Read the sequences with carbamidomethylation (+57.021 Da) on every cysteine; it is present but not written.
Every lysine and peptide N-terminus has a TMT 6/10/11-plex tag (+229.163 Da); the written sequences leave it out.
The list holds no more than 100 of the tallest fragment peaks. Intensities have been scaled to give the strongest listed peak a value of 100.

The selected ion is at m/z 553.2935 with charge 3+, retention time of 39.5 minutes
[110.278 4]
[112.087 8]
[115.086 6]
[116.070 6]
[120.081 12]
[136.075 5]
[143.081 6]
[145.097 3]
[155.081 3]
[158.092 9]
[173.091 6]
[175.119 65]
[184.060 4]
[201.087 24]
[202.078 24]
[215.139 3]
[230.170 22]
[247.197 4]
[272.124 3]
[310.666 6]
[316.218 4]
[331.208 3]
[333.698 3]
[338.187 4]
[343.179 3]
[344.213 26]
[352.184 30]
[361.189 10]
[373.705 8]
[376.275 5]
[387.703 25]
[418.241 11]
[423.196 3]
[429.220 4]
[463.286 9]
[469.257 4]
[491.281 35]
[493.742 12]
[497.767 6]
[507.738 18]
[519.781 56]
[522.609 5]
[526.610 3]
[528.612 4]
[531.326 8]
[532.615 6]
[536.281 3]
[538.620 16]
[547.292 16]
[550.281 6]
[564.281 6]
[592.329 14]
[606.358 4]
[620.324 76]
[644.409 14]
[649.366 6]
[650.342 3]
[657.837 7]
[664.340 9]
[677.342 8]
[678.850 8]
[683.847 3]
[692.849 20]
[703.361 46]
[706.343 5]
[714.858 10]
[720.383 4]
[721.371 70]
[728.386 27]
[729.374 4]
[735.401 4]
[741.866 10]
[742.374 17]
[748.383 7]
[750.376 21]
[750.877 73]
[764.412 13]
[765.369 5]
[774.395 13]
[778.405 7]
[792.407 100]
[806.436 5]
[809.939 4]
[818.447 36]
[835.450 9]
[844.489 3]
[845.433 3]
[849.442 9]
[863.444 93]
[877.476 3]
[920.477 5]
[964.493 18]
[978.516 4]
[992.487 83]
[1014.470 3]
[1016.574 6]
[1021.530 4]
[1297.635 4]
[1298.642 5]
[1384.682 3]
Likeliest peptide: NFETAAELISGVR plus a sodium ion in place of a proton (+21.982 Da), site not determined (0.90)
Fragment ions: b5 = 792.407, b6 = 863.444, b3 = 620.324, b4 = 721.371, y1 = 175.119, y10²⁺ = 519.781, b4-H2O = 703.361, b2 = 491.281, b1 = 344.213, tag ion = 230.170, precursor-H2O³⁺ = 547.292, a3 = 592.329, y6 = 644.409, a5 = 764.412, b5-H2O = 774.395, imm. F = 120.081, y4 = 418.241, a6 = 835.450, y8-NH3 = 849.442, a2 = 463.286, y1-NH3 = 158.092, y5 = 531.326, imm. R-NH3 = 112.087, y7-NH3 = 778.405, y12²⁺ = 657.837, AA internal = 143.081, AA-CO internal = 115.086, TA internal = 173.091, y12-NH3 M+1 = 1298.642, y9-NH3 = 920.477, y10-NH3 = 1021.530, y12-NH3 = 1297.635, a1 = 316.218, y9²⁺ = 469.257, b6-H2O = 845.433, b7 = 1014.470, TA-CO internal = 145.097, y3 = 331.208, TA-H2O internal = 155.081, b11 = 1384.682

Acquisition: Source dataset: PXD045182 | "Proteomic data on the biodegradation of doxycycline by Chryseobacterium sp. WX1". Sample from Chryseobacterium sp. P567. The sample: strain: WX1; material: cells; time: 24 h; medium: doxycycline degradation medium. Digest: trypsin. Instrument used: Orbitrap Exploris 480. Fragmentation used: HCD.